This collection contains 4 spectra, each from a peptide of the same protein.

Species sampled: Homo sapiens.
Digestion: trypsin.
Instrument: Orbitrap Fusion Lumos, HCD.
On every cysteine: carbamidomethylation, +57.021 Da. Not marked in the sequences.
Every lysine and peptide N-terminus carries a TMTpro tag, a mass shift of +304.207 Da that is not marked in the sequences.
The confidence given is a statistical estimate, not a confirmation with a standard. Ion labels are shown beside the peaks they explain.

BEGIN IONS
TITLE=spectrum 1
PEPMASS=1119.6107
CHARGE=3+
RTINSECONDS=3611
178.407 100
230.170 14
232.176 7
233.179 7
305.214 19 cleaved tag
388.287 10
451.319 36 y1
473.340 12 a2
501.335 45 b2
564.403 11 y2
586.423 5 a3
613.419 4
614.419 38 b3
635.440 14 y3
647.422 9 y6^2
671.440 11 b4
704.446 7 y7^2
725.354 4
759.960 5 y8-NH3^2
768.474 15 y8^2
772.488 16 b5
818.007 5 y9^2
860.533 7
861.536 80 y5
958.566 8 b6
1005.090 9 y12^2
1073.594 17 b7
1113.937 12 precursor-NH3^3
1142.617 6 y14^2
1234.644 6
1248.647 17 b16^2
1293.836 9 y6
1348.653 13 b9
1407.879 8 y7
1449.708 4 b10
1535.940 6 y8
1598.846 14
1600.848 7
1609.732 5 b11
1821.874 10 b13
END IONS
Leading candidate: PVIGTWDCDTCLVQNKPEAIK
How sure: 99%
Other contenders: none close

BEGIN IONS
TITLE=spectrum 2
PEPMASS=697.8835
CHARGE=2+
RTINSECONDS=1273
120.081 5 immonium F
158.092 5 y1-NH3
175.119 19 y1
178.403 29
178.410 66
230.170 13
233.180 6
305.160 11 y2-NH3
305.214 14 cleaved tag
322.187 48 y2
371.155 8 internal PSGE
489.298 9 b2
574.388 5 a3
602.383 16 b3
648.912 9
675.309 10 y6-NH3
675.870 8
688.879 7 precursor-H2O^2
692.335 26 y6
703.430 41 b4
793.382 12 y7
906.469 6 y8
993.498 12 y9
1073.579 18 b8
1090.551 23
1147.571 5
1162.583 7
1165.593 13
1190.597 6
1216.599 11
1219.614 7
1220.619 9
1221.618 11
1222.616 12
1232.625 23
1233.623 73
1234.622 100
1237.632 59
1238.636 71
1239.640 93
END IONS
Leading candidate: PSLTPSGEFR
How sure: 99%
Other contenders: none close

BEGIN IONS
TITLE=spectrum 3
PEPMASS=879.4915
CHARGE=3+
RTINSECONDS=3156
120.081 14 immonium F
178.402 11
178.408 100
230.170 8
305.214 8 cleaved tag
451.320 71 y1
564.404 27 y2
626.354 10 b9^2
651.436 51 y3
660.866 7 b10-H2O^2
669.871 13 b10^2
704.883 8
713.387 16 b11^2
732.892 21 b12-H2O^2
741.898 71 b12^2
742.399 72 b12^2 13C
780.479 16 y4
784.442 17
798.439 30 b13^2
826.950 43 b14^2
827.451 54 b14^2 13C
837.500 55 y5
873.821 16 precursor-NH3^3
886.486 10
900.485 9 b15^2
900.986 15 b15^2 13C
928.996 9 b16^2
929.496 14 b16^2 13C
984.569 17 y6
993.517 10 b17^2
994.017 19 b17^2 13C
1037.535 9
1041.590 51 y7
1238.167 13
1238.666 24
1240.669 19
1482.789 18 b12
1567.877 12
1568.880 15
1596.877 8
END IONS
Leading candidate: TRPAISSFSSSGIGFGESLK
How sure: 99%
Other contenders: none close

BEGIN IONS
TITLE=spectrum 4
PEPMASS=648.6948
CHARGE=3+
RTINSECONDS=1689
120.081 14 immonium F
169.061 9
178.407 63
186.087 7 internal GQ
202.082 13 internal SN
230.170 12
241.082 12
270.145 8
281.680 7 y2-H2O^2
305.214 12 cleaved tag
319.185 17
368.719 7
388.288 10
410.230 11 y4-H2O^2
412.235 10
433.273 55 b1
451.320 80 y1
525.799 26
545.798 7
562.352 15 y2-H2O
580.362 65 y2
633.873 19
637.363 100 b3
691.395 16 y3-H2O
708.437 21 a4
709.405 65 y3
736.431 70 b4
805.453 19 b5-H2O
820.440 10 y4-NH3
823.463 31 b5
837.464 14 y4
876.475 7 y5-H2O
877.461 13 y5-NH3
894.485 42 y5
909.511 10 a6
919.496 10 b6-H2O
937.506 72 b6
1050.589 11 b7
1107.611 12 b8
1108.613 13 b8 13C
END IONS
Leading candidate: QFGVSNLGQEEK
How sure: 99%
Other contenders: none close

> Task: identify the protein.
Nuclear pore complex protein Nup153 (NUP153, P49790).

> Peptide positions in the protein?
PSLTPSGEFR (385-394), TRPAISSFSSSGIGFGESLK (638-657), PVIGTWDCDTCLVQNKPEAIK (721-741), QFGVSNLGQEEK (999-1010).

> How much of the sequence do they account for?
The protein has 1475 residues and they cover 63 of them (4%).